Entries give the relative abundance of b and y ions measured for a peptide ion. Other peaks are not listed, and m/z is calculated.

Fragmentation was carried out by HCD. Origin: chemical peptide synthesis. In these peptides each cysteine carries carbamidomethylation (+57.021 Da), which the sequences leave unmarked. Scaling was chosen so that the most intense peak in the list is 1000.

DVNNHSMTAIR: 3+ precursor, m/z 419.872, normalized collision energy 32
1) 144.605=8 (y(2)++)
2) 175.119=1000 (y(1))
3) 180.124=11 (y(3)++)
4) 215.103=247 (b(2))
5) 230.648=21 (y(4)++)
6) 288.203=70 (y(2))
7) 296.168=27 (y(5)++)
8) 359.240=216 (y(3))
9) 408.213=475 (y(7)++)
10) 460.288=419 (y(4))
11) 465.235=189 (y(8)++)
12) 522.256=733 (y(9)++)
13) 571.790=41 (y(10)++)
14) 580.247=24 (b(5))
15) 591.328=838 (y(5))
16) 667.279=58 (b(6))
17) 678.360=589 (y(6))
18) 798.320=6 (b(7))
19) 815.419=177 (y(7))
20) 929.462=6 (y(8))

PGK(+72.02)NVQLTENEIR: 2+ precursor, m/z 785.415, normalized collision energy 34
1) 155.081=53 (b(2))
2) 175.119=412 (y(1))
3) 288.203=255 (y(2))
4) 355.198=653 (b(3))
5) 417.246=50 (y(3))
6) 469.241=469 (b(4))
7) 531.289=163 (y(4))
8) 568.309=255 (b(5))
9) 660.331=129 (y(5))
10) 696.367=100 (b(6))
11) 761.379=559 (y(6))
12) 809.452=45 (b(7))
13) 874.463=618 (y(7))
14) 1002.521=1000 (y(8))
15) 1039.542=18 (b(9))
16) 1101.590=497 (y(9))
17) 1215.633=642 (y(10))
18) 1415.749=94 (y(11))
19) 1472.770=227 (y(12))

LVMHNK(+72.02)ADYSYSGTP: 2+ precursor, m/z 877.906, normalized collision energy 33
1) 116.071=868 (y(1))
2) 213.160=177 (b(2))
3) 217.118=270 (y(2))
4) 433.731=40 (b(7)++)
5) 481.259=198 (b(4))
6) 491.245=264 (b(8)++)
7) 572.776=105 (b(9)++)
8) 595.302=219 (b(5))
9) 616.292=140 (b(10)++)
10) 795.418=462 (b(6))
11) 866.455=508 (b(7))
12) 981.482=1000 (b(8))
13) 1144.546=721 (b(9))
14) 1231.578=598 (b(10))
15) 1394.641=161 (b(11))
16) 1481.673=107 (b(12))
17) 1538.694=114 (b(13))

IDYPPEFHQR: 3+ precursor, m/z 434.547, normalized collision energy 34
1) 175.119=187 (y(1))
2) 220.622=21 (y(3)++)
3) 229.118=169 (b(2))
4) 294.156=26 (y(4)++)
5) 303.178=78 (y(2))
6) 407.204=478 (y(6)++)
7) 440.236=103 (y(3))
8) 455.730=532 (y(7)++)
9) 587.305=295 (y(4))
10) 716.347=212 (y(5))
11) 813.400=1000 (y(6))
12) 910.453=194 (y(7))

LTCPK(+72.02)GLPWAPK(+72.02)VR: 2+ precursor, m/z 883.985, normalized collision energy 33
1) 175.119=215 (y(1))
2) 215.139=26 (b(2))
3) 274.187=22 (y(2))
4) 571.356=168 (y(4))
5) 642.393=68 (y(5))
6) 696.904=72 (y(11)++)
7) 828.473=41 (y(6))
8) 925.525=1000 (y(7))
9) 1038.609=75 (y(8))
10) 1095.631=248 (y(9))
11) 1295.747=50 (y(10))
12) 1392.800=307 (y(11))

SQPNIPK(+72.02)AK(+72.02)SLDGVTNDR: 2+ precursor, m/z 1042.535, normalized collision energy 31
1) 175.119=1000 (y(1))
2) 216.098=135 (b(2))
3) 313.151=53 (b(3))
4) 404.189=39 (y(3))
5) 427.194=168 (b(4))
6) 505.237=211 (y(4))
7) 540.278=409 (b(5))
8) 624.315=13 (y(11)++)
9) 661.326=341 (y(6))
10) 712.375=35 (b(12)++)
11) 772.899=286 (y(13)++)
12) 776.353=162 (y(7))
13) 837.446=126 (b(7))
14) 886.463=18 (y(15)++)
15) 889.437=47 (y(8))
16) 908.484=41 (b(8))
17) 934.989=36 (y(16)++)
18) 976.469=47 (y(9))
19) 1108.600=22 (b(9))
20) 1176.585=216 (y(10))
21) 1247.623=204 (y(11))
22) 1447.739=35 (y(12))
23) 1544.792=287 (y(13))
24) 1657.875=35 (y(14))

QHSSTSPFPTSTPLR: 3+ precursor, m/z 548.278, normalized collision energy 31
1) 175.119=271 (y(1))
2) 193.132=21 (y(3)++)
3) 243.655=8 (y(4)++)
4) 266.125=79 (b(2))
5) 288.203=49 (y(2))
6) 314.638=16 (b(6)++)
7) 353.157=38 (b(3))
8) 385.256=110 (y(3))
9) 386.222=555 (y(7)++)
10) 436.698=5 (b(8)++)
11) 459.756=6 (y(8)++)
12) 486.303=38 (y(4))
13) 508.282=5 (y(9)++)
14) 541.237=48 (b(5))
15) 573.336=304 (y(5))
16) 579.265=7 (b(11)++)
17) 628.269=317 (b(6))
18) 674.383=356 (y(6))
19) 725.321=15 (b(7))
20) 771.436=1000 (y(7))
21) 872.390=223 (b(8))
22) 918.504=64 (y(8))